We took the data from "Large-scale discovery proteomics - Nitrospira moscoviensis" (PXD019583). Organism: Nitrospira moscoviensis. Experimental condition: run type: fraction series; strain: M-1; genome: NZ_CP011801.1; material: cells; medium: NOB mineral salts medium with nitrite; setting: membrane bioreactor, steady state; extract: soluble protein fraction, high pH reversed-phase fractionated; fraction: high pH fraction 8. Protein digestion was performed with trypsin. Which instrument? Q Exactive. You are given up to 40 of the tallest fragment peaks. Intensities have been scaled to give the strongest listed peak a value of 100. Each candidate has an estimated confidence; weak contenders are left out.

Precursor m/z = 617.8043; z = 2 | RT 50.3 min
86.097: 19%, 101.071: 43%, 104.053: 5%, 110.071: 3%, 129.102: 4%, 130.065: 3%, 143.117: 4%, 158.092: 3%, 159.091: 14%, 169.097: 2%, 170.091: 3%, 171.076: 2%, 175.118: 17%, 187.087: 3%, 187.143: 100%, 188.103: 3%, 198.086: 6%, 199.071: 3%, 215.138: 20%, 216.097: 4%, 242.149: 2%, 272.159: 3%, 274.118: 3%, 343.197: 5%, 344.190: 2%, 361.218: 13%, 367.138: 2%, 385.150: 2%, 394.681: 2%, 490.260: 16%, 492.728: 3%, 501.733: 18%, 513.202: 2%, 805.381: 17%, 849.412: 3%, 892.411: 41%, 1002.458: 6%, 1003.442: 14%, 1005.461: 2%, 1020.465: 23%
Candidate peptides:
  TLQSWEESVR [99%]
Formula: C53H83N15O19
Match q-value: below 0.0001
From protein: RND efflux system, outer membrane factor lipoprotein (ttgC, A0A0K2G6B8)
Residues: 196-205
Protein's organism: Nitrospira moscoviensis
Residues whose order the peaks leave open: T1-L2, W5-E6, S8-V9
Interpreted peaks:
86.097	immonium L/I
101.071	immonium Q
158.092	y1-NH3
159.091	immonium W
175.118	y1
187.143	a2
188.103	internal-QS-CO
198.086	internal-QS-H2O
215.138	b2
216.097	internal-QS
242.149	internal-LQ
274.118	internal-SW
343.197	b3
344.190	y3-NH3
361.218	y3
394.681	y6-NH3(2+)
490.260	y4
501.733	y8-H2O(2+)
805.381	y6
892.411	y7
1002.458	y8-H2O
1003.442	y8-NH3
1020.465	y8